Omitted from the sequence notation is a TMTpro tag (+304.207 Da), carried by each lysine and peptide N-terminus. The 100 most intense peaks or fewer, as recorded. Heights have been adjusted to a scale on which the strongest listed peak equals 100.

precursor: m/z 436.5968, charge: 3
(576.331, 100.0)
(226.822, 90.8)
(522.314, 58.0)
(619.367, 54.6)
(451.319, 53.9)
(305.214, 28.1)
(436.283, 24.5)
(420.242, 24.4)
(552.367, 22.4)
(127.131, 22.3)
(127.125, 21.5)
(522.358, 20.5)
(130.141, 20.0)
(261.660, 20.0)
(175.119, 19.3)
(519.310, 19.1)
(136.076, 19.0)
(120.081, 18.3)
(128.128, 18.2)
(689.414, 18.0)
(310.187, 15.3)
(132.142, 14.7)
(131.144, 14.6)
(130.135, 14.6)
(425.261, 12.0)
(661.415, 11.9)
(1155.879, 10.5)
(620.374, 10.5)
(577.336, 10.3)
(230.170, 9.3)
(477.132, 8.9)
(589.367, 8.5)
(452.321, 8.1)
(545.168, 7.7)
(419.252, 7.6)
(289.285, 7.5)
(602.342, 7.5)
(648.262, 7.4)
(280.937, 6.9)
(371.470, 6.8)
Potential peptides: {"DVGIPPHLR": "99%"}
Modifications: only the fixed ones; Formula: C53[13C]7H99N15[15N]2O15; Intensity explained: 61%; Bond coverage: 7 of 8; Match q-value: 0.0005; Order taken from the database: H7-L8
Identified fragments: tag reporter at 127.125 | tag reporter at 127.131 | tag reporter at 128.128 | tag reporter at 130.135 | tag reporter at 130.141 | tag reporter at 131.144 | tag reporter at 132.142 | y1 at 175.119 | y4^2+ at 261.660 | tag ion at 305.214 | y5^2+ at 310.187 | b1 at 420.242 | y3 at 425.261 | b2 at 519.310 | y4 at 522.314 | b3 at 576.331 | b3 13C at 577.336 | y5-NH3 at 602.342 | y5 at 619.367 | y5 13C at 620.374 | a4 at 661.415 | b4 at 689.414

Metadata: Protein cleavage by trypsin. Mass spectrometer: Orbitrap Fusion Lumos.